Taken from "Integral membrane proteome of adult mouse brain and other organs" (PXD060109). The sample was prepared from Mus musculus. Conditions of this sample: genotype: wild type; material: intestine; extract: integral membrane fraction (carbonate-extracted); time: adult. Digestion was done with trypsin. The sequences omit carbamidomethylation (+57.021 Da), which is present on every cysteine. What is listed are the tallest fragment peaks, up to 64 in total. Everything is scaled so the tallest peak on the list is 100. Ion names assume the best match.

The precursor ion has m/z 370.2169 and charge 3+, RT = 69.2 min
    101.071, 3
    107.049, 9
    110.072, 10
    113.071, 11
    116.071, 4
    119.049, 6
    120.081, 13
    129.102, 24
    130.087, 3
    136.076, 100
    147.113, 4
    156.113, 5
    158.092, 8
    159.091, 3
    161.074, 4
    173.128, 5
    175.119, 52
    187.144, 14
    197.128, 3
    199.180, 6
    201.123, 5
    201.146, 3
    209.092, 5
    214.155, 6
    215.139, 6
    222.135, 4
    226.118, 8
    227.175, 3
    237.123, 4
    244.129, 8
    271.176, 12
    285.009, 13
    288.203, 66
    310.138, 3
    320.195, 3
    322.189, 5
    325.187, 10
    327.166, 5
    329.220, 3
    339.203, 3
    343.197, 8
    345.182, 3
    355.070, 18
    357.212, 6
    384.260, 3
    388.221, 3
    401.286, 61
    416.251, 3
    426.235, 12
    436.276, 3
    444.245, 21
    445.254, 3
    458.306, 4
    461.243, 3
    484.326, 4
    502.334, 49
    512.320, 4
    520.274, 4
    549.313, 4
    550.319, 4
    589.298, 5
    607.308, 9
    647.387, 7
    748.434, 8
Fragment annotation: 175.119 (y1 +R) | 288.203 (y2 +L) | 401.286 (y3 +L) | 201.146 (y3^2) | 502.334 (y4 +T) | 244.129 (b2 +DK) | 343.197 (b3 +V) | 444.245 (b4 +T) | 607.308 (b5 +Y) | 158.092 (y1-17) | 271.176 (y2-17) | 384.260 (y3-17) | 484.326 (y4-18) | 647.387 (y5-18) | 748.434 (y6-18) | 226.118 (b2-18) | 325.187 (b3-18) | 426.235 (b4-18) | 589.298 (b5-18) | 416.251 (a4) | 173.128 (int(VT-28)) | 187.144 (int(TL-28)) | 197.128 (int(TL-18)) | 199.180 (int(LL-28)) | 201.123 (int(VT)) | 215.139 (int(TL)) | 227.175 (int(LL)) | 329.220 (int(KVT)) | 136.076 (imm Y)
Proposed sequence: DKVTYTLLR (confidence 0.99)
Theoretical neutral mass: 1107.6288 Da
Precursor error: +0.1 ppm
Explained intensity: 71%
Backbone bonds with an ion: 7 of 8
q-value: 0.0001
From protein: Electrogenic sodium bicarbonate cotransporter 1 (Slc4a4, O88343)
Protein positions: 202-210
Taxon: Mus musculus
Residues whose order the peaks leave open: D1-K2